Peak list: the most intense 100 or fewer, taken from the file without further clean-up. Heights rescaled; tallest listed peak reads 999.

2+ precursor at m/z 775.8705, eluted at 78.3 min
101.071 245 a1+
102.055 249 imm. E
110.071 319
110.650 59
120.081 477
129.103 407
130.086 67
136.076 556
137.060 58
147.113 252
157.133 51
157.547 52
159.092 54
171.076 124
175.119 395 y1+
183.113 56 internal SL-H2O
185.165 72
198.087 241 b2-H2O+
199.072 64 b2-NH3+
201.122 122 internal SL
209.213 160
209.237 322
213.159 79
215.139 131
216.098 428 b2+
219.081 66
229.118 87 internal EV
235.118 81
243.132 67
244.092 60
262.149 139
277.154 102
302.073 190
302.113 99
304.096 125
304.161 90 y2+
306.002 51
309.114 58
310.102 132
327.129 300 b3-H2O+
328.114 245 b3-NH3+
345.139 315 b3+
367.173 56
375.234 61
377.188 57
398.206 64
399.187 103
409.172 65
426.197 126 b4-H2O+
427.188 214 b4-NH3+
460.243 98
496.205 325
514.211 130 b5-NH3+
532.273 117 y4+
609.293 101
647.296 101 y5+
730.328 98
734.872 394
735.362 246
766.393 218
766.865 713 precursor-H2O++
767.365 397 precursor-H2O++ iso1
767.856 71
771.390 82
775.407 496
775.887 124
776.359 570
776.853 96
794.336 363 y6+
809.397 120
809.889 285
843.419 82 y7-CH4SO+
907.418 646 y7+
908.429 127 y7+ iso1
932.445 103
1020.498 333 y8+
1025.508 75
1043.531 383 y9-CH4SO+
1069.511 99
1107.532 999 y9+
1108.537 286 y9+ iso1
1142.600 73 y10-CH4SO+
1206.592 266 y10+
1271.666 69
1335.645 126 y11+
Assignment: QSEVSLLM(+15.99)DEVER
Confidence: near certain
Lower-ranked matches: none
Calculated monoisotopic mass: 1549.7294 Da; Precursor error: -1.9 ppm; Cleavages seen: 10 of 12; Observed mass: 1549.726 Da; Order not fixed by the main ion series: Q1-S2, E10-V11

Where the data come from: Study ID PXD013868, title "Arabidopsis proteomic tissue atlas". Material from Arabidopsis thaliana was analysed. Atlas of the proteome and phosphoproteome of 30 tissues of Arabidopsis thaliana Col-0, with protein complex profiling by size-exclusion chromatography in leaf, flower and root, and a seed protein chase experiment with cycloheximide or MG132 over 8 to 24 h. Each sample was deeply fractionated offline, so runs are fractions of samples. Cleavage enzyme: trypsin. Spectra were acquired by HCD fragmentation; the instrument was Q Exactive HF.